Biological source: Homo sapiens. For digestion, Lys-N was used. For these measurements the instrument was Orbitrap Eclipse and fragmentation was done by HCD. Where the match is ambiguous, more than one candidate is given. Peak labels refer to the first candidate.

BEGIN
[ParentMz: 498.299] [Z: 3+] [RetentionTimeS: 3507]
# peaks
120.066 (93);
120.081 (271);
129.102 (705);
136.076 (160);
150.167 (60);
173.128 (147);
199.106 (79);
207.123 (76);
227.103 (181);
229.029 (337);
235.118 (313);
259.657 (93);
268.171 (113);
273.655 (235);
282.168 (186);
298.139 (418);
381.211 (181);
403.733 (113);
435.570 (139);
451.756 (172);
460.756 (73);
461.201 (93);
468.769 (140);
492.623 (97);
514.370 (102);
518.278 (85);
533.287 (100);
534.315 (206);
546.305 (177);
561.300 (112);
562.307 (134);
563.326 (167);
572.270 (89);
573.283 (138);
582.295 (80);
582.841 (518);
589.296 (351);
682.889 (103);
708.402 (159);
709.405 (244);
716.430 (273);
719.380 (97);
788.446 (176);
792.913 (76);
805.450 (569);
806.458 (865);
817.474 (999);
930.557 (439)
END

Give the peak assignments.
{"514.370": "y(4)", "716.430": "y(6)", "817.474": "y(7)", "930.557": "y(8)", "534.315": "y(9)(2+)", "582.841": "y(10)(2+)", "682.889": "y(12)(2+)", "563.326": "b(5)", "282.168": "b(5)(2+)", "199.106": "b(2)-NH3", "546.305": "b(5)-NH3", "273.655": "b(5)-NH3(2+)", "492.623": "precursor-NH3(3+)"}

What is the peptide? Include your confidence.
KSIPHITSDRLLI (near certain)

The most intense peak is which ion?
The ion observed at m/z 817.474 is y(7). It represents the last 7 residues (TSDRLLI), charge 1+.

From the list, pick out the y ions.
y4, y6, y7, y8, y9, y10 and y12.

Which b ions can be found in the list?
b5.